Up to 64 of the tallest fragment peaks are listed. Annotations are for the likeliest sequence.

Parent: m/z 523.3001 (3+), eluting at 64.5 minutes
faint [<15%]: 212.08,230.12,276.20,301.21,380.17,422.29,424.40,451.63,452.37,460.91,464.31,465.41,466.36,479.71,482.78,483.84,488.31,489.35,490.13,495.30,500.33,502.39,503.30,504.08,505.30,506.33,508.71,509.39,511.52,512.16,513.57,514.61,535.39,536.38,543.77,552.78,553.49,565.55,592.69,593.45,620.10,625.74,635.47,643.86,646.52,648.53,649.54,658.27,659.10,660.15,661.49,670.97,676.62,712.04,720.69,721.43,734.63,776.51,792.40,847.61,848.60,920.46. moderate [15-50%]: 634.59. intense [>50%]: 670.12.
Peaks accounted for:
ion	m/z
y3	422.29
y4	535.39
y5	648.53
y7^2+	424.40
y8^2+	488.31
y9^2+	552.78
y10^2+	634.59
y11^2+	670.12
b2	230.12
b9-H2O^2+ or b9-NH3^2+	508.71
y4 M+1	536.38
y5 M+1	649.54
Best hit: TKAYEQAQLIFKK
How sure: 0.99
Modifications: none | Molecular formula: C73H118N18O20 | Calculated monoisotopic mass: 1566.8770 Da | Matched intensity: 57% | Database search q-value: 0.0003 | Order not shown by the fragments: T1-K2, A7-Q8, F11-K13

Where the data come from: Peptides were generated by digestion with trypsin. Data were collected with CID fragmentation on LTQ Orbitrap. Low-resolution MS/MS; allow 0.5 m/z on fragment masses.